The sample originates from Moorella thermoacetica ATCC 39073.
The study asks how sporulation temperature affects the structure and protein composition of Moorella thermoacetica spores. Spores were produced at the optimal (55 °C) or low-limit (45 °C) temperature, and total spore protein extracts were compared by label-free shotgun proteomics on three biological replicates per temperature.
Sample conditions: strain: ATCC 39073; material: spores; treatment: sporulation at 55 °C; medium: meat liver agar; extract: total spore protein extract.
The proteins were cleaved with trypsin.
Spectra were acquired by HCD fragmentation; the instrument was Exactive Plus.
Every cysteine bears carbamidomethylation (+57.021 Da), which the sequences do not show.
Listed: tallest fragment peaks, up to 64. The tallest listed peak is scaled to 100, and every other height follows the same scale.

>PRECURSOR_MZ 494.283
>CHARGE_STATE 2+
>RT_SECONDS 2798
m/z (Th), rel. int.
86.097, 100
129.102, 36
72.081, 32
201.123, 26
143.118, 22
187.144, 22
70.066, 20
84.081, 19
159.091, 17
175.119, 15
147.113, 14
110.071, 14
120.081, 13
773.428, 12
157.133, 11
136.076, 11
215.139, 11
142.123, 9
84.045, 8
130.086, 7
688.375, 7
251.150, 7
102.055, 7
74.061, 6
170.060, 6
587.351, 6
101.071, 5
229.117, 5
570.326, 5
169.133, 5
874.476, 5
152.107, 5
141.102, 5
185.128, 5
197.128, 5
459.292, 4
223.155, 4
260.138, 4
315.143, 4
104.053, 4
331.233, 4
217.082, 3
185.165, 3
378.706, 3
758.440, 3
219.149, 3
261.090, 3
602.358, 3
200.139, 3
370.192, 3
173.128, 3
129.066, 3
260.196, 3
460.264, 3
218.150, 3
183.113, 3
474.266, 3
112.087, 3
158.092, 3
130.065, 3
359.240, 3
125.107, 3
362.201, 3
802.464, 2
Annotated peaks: 147.113 is y1 +K, 260.196 is y2 +I, 331.233 is y3 +A, 459.292 is y4 +Q, 587.351 is y5 +Q, 773.428 is y6 +W, 874.476 is y7 +T, 215.139 is b2 +LT, 129.102 is y1-H2O, 130.086 is y1-NH3, 570.326 is y5-NH3, 378.706 is y6-NH3²⁺, 197.128 is b2-H2O, 187.144 is a2, 74.061 is Imm-T, 84.045 is Imm-Q-NH3, 84.081 is Imm-K-NH3, 86.097 is Imm-L/I, 101.071 is Imm-Q, 159.091 is Imm-W
Possible identities:
- LTWQQAIK [confident]
Share of listed intensity explained: 49%
Bonds covered: 7 of 7
Observed mass: 986.551 Da
Order not shown by the fragments: none